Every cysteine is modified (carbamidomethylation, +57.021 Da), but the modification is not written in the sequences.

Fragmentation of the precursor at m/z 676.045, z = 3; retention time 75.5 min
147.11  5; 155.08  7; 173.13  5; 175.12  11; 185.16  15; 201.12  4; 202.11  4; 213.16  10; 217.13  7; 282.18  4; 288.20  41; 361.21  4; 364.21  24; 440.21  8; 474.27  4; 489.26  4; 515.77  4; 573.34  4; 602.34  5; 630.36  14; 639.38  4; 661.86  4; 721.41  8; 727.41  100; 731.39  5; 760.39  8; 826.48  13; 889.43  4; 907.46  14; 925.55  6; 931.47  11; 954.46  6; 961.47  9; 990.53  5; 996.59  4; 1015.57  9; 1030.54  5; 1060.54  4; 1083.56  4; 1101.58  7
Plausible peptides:
1) IVSTLSQSDVAVVPGVADIR - 99%
Modifications: none; Intensity explained: 73%; Bond coverage: 11 of 19; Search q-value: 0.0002; Protein: HTH La-type RNA-binding domain-containing protein (Esi_0314_0021, D8LL21); Taxon: Ectocarpus siliculosus
Fragment assignments:
147.11  5 ?; 155.08  7 int. PG; 173.13  5 int. LS-28; 175.12  11 y_1; 185.16  15 a_2; 201.12  4 int. LS; 202.11  4 ?; 213.16  10 b_2; 217.13  7 ?; 282.18  4 b_3-18; 288.20  41 y_2; 361.21  4 ?; 364.21  24 y_7^2+; 440.21  8 int. PGVAD; 474.27  4 y_4; 489.26  4 ?; 515.77  4 ?; 573.34  4 y_5; 602.34  5 ?; 630.36  14 y_6; 639.38  4 ?; 661.86  4 ?; 721.41  8 ?; 727.41  100 y_7; 731.39  5 ?; 760.39  8 ?; 826.48  13 y_8; 889.43  4 ?; 907.46  14 ?; 925.55  6 y_9; 931.47  11 b_9; 954.46  6 ?; 961.47  9 ?; 990.53  5 ?; 996.59  4 y_10; 1015.57  9 ?; 1030.54  5 b_10; 1060.54  4 ?; 1083.56  4 b_11-18; 1101.58  7 b_11

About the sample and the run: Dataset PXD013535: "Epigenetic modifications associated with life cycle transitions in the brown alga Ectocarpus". Taxon: Ectocarpus siliculosus. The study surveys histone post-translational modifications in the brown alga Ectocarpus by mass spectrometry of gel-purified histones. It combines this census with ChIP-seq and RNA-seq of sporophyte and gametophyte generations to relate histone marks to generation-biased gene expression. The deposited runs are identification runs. Sample details: strain: Ec32; material: histones from isolated nuclei; extract: acid-extracted histones, SDS-PAGE gel band, protease digest. The digesting enzyme was trypsin. MS/MS on Q Exactive HF-X, fragmentation by HCD.